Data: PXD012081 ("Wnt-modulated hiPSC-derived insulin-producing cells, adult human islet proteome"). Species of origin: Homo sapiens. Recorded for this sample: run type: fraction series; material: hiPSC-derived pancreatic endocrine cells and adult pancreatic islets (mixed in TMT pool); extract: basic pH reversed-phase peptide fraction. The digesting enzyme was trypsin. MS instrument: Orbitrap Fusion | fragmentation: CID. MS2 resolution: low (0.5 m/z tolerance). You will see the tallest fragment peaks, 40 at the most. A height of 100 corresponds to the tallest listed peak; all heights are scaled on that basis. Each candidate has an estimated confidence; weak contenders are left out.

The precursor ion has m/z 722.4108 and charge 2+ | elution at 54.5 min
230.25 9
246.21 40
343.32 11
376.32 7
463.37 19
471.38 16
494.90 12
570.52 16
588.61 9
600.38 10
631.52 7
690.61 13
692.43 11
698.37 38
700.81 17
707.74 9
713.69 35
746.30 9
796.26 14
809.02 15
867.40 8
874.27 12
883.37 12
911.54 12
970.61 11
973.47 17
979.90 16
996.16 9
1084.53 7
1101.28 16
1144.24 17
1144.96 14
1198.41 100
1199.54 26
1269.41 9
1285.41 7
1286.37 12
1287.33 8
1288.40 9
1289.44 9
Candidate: (tmt)-LQVQGQSIDAR
Confidence in the match: 99%
PTMs: a TMT 6/10/11-plex tag on the N-terminus
Molecular formula: C58[13C]4H107N18[15N]O20
Calculated mass: 1442.8044 Da
Precursor mass error: +1.8 ppm
Matched intensity: 54%
Cleavages seen: 7 of 10
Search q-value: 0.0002
Protein: Brain mitochondrial carrier protein 1 (SLC25A14, O95258)
Taxon: Homo sapiens
Peak labels:
246.21,y2+
343.32,b1+
471.38,b2+
570.52,b3+
698.37,b4+
713.69,parent-H2O++
746.30,y7+
874.27,y8+
883.37,b6+
970.61,b7+
973.47,y9+
1084.53,y10-NH3+
1198.41,b9+
1199.54,b9+ 13C